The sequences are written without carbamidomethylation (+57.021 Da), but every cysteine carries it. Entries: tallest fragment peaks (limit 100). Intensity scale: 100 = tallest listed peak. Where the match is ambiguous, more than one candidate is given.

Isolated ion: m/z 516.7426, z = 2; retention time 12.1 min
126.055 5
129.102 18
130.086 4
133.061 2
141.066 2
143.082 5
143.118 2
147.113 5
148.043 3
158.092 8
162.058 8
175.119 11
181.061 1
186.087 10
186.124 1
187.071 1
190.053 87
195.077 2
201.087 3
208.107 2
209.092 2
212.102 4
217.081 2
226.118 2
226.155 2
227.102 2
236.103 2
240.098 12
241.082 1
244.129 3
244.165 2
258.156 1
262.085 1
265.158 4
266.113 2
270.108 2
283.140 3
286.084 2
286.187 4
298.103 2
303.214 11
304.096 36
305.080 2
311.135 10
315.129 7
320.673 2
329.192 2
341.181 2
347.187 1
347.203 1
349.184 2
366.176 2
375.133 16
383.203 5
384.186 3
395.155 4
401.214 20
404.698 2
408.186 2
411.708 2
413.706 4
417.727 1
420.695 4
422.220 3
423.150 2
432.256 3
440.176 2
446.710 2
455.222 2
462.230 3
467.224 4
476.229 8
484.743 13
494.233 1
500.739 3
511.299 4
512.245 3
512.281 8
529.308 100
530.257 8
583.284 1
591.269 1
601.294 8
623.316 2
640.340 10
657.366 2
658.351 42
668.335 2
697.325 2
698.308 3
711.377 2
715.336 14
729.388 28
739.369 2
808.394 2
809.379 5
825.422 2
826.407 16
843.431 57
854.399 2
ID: (ac)-M(ox)NAEPERK - 99%
Modified residues: acetylation on the N-terminus and oxidation on M1 | Precursor error: +0.1 ppm | Explained intensity: 74% | Source protein: Biliverdin reductase A (BLVRA, P53004) | Residues: 1-8 | Species: Homo sapiens | Residues the ladder does not order: none
Interpreted peaks: 129.102 -> y_1-H2O; 130.086 -> y_1-NH3; 147.113 -> y_1; 158.092 -> int NA-CO; 162.058 -> a_1; 186.087 -> int NA; 190.053 -> b_1; 201.087 -> int AE; 209.092 -> int EP-H2O; 227.102 -> int EP; 240.098 -> b_2-CH4SO; 265.158 -> y_4++; 286.084 -> b_2-H2O; 286.187 -> y_2-NH3; 303.214 -> y_2; 304.096 -> b_2; 311.135 -> b_3-CH4SO; 315.129 -> int NAE; 320.673 -> y_5-H2O++; 375.133 -> b_3; 383.203 -> int PER; 413.706 -> y_7-NH3++; 422.220 -> y_7++; 432.256 -> y_3; 440.176 -> b_4-CH4SO; 484.743 -> p-CH4SO++; 511.299 -> y_4-H2O; 512.245 -> int EPER; 512.281 -> y_4-NH3; 529.308 -> y_4; 640.340 -> y_5-H2O; 658.351 -> y_5; 711.377 -> y_6-H2O; 729.388 -> y_6; 825.422 -> y_7-H2O; 826.407 -> y_7-NH3; 843.431 -> y_7

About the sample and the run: Sample origin: Homo sapiens. Conditions of this sample: clinical group: histologically normal; time: fetal; material: gut; extract: basic reversed-phase peptide fractionation; method: basic reversed-phase fractionation, LTQ Orbitrap Elite; fraction: 15. Peptides were produced with trypsin as the protease. Peptides were fragmented with HCD.